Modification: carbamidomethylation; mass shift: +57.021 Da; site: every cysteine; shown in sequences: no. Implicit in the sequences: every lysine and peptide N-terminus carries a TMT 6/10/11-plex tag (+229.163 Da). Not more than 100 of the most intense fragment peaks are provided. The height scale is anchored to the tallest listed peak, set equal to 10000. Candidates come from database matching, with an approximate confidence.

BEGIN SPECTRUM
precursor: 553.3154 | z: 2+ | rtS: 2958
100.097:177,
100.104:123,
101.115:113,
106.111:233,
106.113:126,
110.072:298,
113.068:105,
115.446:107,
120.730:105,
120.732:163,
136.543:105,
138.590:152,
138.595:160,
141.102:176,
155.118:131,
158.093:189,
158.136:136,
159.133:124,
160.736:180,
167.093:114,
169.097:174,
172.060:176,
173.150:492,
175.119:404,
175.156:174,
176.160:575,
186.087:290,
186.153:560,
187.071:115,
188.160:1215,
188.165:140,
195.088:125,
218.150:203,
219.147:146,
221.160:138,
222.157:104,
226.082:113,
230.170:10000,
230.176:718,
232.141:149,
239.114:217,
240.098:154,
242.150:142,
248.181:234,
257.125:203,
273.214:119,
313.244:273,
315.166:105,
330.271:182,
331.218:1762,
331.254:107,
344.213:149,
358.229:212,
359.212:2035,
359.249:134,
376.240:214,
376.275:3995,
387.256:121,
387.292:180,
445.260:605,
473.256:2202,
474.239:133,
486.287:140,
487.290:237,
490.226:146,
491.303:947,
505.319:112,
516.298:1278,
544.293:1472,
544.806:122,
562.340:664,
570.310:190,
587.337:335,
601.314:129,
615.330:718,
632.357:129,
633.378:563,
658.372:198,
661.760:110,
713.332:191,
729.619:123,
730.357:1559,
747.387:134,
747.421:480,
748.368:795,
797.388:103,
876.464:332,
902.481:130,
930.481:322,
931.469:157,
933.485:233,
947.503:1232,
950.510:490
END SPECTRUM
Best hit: AGDAAN(deam)K (98%)
Chemical formula: C41[13C]8H82N10[15N]2O16
Precursor mass error: -1.7 ppm
Explained intensity: 54%
Backbone bonds with an ion: 5 of 6
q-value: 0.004
Protein's organism: Drosophila melanogaster
Stretches of unproven order: A1-G2
Peaks accounted for:
230.170 → whole tag
273.214 → a1
358.229 → b2
359.249 → y1-NH3
376.275 → y1
445.260 → a3
473.256 → b3
491.303 → y2
516.298 → a4
544.293 → b4
544.806 → prec-NH3²⁺
562.340 → y3
587.337 → a5
615.330 → b5
633.378 → y4
713.332 → b6-NH3
730.357 → b6

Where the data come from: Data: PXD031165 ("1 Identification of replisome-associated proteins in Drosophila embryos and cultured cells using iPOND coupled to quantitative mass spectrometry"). The analysed material came from Drosophila melanogaster. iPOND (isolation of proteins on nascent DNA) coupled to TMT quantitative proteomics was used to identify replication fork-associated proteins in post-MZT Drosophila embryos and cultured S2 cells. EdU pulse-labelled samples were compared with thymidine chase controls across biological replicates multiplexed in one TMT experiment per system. Sample conditions: material: whole embryos; time: 3-5 h after egg laying (post-MZT); extract: iPOND streptavidin pull-down of EdU-labelled nascent chromatin; multiplexed conditions: EdU pulse and thymidine chase replicates. Proteins were subjected to digestion with trypsin. Precursor fragmentation: HCD.